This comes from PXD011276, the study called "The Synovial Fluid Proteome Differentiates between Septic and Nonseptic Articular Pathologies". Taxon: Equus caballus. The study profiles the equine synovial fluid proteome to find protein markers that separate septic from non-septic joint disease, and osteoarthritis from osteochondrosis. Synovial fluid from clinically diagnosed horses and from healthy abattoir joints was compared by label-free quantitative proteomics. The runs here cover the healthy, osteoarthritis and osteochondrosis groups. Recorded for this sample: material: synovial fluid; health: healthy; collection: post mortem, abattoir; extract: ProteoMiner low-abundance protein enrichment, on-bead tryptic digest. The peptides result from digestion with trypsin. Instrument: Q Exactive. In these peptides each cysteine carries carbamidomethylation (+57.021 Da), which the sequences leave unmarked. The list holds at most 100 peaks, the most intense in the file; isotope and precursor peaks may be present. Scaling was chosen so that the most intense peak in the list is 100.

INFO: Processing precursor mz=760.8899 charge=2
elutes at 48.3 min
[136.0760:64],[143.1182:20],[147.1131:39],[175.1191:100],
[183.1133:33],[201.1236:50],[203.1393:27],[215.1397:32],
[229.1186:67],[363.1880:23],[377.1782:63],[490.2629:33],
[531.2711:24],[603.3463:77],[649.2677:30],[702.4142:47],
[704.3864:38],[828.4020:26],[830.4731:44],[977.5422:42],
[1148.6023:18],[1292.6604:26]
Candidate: IDSGGNFQVLLSDR, near certain, 99%
Mods: none | Calculated mass: 1519.7631 Da | Precursor error: +1.4 ppm | Explained intensity: 62% | Bond coverage: 9 of 13 | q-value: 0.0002 | Protein match: von Willebrand factor (VWF, A0A9L0R734) | Location: 255-268 | Protein's organism: Equus caballus | Measured neutral mass: 1519.765 Da | Order not fixed by the main ion series: I1-D2, S3-G4, G5-N6, S12-D13
Fragment assignments: 175.1191 y1, 201.1236 a2, 229.1186 b2, 377.1782 y3, 490.2629 y4, 603.3463 y5, 702.4142 y6, 830.4731 y7, 977.5422 y8, 1148.6023 y10, 1292.6604 y12